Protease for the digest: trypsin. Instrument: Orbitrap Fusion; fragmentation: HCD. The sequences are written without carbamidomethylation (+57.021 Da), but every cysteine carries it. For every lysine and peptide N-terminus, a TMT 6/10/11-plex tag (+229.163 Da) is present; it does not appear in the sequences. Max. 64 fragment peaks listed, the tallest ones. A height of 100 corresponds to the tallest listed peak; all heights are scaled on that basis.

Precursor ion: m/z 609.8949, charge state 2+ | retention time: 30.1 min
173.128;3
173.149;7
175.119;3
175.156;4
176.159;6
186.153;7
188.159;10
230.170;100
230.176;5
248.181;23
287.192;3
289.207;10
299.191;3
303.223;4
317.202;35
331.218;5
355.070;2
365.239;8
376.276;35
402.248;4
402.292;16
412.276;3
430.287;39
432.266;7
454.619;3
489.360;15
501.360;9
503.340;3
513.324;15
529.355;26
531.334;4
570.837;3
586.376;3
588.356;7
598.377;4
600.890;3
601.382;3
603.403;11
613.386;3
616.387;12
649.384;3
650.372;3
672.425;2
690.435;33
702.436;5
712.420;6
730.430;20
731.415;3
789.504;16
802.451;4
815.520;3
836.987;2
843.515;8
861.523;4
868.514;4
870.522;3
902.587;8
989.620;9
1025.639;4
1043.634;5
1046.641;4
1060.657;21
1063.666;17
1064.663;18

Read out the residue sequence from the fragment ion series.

The neutral mass calculated from the precursor m/z 609.8949 and charge 2+ is 1217.775 Da.

y series, C-terminal residue first, counted from water plus a proton (19.018):
y1 376.276: +357.258 = K(+229.16)
y2 489.360: +113.084 = L/I
y3 603.403: +114.043 = N
y4 690.435: +87.032 = S
y5 789.504: +99.069 = V
y6 902.587: +113.083 = L/I
Subtract the last y ion from the whole peptide (MH+): 316.20 = S with the terminal +229.16

Start at 1.007 (a proton) and follow the b series from the N-terminus:
b1 317.202: +316.195 = S with the terminal +229.16
b2 430.287: +113.085 = L/I
b3 529.355: +99.068 = V
b4 616.387: +87.032 = S
b5 730.430: +114.043 = N
b6 843.515: +113.085 = L/I
Last b ion to whole peptide (MH+, less water): 357.26 = K(+229.16)

The peptide SLVSNLK is the match, with a theoretical mass of 1217.775 Da. The ladders do not distinguish L from I.

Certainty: 99%
Assignments: y1 (376.276), y2 (489.360), y3 (603.403), y4 (690.435), y5 (789.504), y6 (902.587), b1 (317.202), b2 (430.287), b3 (529.355), b4 (616.387), b5 (730.430), b6 (843.515), y3-17 (586.376), y4-18 (672.425), b2-18 (412.276), b4-18 (598.377), b5-18 (712.420), a1 (289.207), a2 (402.292), a3 (501.360), a5 (702.436), a6 (815.520), p-18^2 (600.890), p-17^2 (601.382), whole tag (230.170)